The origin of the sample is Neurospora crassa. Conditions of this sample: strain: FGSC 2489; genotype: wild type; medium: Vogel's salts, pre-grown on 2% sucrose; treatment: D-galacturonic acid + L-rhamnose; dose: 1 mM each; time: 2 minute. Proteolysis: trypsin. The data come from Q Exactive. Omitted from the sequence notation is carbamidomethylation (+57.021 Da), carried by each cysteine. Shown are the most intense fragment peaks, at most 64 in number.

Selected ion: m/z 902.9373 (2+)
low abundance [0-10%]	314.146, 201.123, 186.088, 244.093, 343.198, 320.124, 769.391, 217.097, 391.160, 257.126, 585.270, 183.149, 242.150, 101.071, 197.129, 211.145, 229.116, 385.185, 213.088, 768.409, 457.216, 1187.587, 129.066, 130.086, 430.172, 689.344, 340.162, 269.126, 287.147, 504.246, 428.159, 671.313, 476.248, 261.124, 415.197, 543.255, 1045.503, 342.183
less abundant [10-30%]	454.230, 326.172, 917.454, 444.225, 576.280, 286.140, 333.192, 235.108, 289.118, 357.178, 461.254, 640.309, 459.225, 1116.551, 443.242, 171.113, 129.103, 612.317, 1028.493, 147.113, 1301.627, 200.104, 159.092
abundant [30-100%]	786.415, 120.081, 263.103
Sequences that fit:
* FDLGAGGAAQMPLDQWK, probability 0.99
Modified residues: none
Calculated mass: 1803.8614 Da
Error: -0.8 ppm
Bonds covered: 10 of 16
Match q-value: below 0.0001
Protein: Eukaryotic translation initiation factor 3 subunit C (nip-1, Q7SBD4)
Residues: 310-326
Species: Neurospora crassa
Neutral mass: 1803.860 Da
Stretches of unproven order: F1-D2, L3-A5, A9-Q10, P12-L13
Peak annotations:
- immonium Q, 101.071
- immonium F, 120.081
- internal-GA, 129.066
- y(1)-H2O, 129.103
- y(1)-NH3, 130.086
- y(1), 147.113
- immonium W, 159.092
- internal-LG, 171.113
- internal-PL-CO, 183.149
- internal-GAG, 186.088
- internal-AQ, 200.104
- internal-PL, 211.145
- a(2), 235.108
- internal-LGA, 242.150
- internal-DQ, 244.093
- internal-AGGA, 257.126
- b(2), 263.103
- internal-DLG, 286.140
- internal-PLD, 326.172
- y(2), 333.192
- internal-MPL, 342.183
- internal-LDQ, 357.178
- b(4)-H2O, 415.197
- internal-DQW, 430.172
- y(3)-H2O, 443.242
- y(3)-NH3, 444.225
- internal-PLDQ, 454.230
- y(3), 461.254
- a(5), 476.248
- b(5), 504.246
- b(6)-H2O, 543.255
- y(4), 576.280
- internal-PLDQW, 640.309
- b(8)-H2O, 671.313
- y(6)-H2O, 768.409
- y(6)-NH3, 769.391
- y(6), 786.415
- y(7), 917.454
- y(8)-NH3, 1028.493
- y(9), 1116.551
- y(10), 1187.587
- y(12), 1301.627